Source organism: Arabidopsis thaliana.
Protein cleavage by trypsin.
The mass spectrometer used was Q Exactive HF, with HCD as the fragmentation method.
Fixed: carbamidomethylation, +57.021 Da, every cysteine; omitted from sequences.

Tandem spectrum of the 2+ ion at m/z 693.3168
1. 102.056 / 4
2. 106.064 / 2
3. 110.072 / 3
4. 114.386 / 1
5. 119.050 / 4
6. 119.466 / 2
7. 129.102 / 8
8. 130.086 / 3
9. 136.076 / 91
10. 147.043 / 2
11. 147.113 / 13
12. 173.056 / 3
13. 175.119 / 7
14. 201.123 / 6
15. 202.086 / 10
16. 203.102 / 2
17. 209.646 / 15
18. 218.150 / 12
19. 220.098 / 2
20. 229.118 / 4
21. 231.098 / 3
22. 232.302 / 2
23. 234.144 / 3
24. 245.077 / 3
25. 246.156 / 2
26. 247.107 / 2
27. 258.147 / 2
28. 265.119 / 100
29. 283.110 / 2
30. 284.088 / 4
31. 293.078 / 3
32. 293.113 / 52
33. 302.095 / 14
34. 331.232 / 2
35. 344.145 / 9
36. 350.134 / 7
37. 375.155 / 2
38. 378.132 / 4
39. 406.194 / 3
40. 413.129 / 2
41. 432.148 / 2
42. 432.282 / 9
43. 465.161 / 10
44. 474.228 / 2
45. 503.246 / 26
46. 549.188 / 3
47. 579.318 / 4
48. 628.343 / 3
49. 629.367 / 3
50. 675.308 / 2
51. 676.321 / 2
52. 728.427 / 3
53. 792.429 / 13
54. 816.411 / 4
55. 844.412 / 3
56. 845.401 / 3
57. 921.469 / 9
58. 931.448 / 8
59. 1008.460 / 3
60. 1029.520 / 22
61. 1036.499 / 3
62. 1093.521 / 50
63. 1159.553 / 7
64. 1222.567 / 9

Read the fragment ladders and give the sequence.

Precursor m/z 693.3168, charge 2+, neutral mass 1384.619 Da.

y series, C-terminal residue first, counted from water plus a proton (19.018):
y1 147.113: +128.095 = K
y2 218.150: +71.037 = A
y3 331.232: +113.082 = L/I
y4 432.282: +101.050 = T
y5 579.318: +147.036 = M(+15.99)
y7 792.429: +213.111 = possibly G + R, or N + V
y8 921.469: +129.040 = E
y9 1036.499: +115.030 = D
y10 1093.521: +57.022 = G
y11 1222.567: +129.046 = E
Last y ion to MH+: 163.06 = Y

The b series goes from the N-terminus, and its starting value is a proton (1.007):
b2 293.113: +292.106 = possibly E + Y
b3 350.134: +57.021 = G
b4 465.161: +115.027 = D

That gives YEGDE[213.111]M(ox)TLAK; these steps do not settle the rest. Each L may be isoleucine.

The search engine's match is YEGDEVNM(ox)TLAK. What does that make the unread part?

The gap of 213.111 is VN, calculated 213.111.
Calculated mass 1384.618 Da; observed 1384.619 Da.

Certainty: secure
Ions assigned: 102.056: imm. E; 129.102: y1-H2O; 130.086: y1-NH3; 136.076: imm. Y; 147.113: y1; 173.056: internal GD; 201.123: y2-NH3; 218.150: y2; 229.118: internal EV; 245.077: internal DE; 265.119: a2; 293.113: b2; 331.232: y3; 344.145: internal DEV; 350.134: b3; 432.282: y4; 465.161: b4; 579.318: y5; 629.367: y6-CH4SO; 728.427: y7-CH4SO; 792.429: y7; 921.469: y8; 1029.520: y10-CH4SO; 1036.499: y9; 1093.521: y10; 1222.567: y11